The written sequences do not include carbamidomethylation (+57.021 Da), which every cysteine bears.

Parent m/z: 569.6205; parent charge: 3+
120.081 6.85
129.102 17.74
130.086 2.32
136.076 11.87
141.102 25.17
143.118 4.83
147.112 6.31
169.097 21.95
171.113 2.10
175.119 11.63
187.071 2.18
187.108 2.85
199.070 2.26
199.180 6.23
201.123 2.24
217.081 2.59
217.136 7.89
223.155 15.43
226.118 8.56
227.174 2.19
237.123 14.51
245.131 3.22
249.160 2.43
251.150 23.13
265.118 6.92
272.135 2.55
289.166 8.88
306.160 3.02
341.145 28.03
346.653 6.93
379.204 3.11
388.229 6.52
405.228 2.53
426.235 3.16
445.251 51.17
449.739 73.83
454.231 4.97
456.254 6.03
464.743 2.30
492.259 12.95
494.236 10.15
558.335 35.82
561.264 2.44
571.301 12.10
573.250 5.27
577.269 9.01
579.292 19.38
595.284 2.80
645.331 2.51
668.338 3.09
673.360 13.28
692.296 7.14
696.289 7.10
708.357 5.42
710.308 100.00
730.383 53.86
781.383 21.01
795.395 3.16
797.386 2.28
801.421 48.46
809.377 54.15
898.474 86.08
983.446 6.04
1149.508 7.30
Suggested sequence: HIGADTDVPAGDIGVGGR (prob. 65%) or HLGADTDVPAGDIGVGGR (prob. 35%)
Observed mass: 1705.840 Da
Peak annotations, taking the likeliest candidate: 710.31 is b7, 898.47 is y10, 449.74 is y10++, 809.38 is b8, 730.38 is y8, 445.25 is y5, 801.42 is y9, 558.34 is y6, 341.15 is int PAGD, 141.10 is int PA-CO, 251.15 is b2, 169.10 is int PA, 781.38 is a8, 223.16 is a2, 673.36 is y7, 175.12 is y1, 494.24 is b5, 577.27 is b6-H2O, 226.12 is int PAG, 1149.51 is b12, 692.30 is b7-H2O, 346.65 is b7-H2O++, 388.23 is y4, 454.23 is int PAGDI, 143.12 is int IG-CO, 379.20 is b4, 595.28 is b6, 217.08 is int DT, 272.14 is y3-NH3, 199.07 is int DT-H2O, 187.07 is int AD, 171.11 is int IG

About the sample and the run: Proteolysis: trypsin.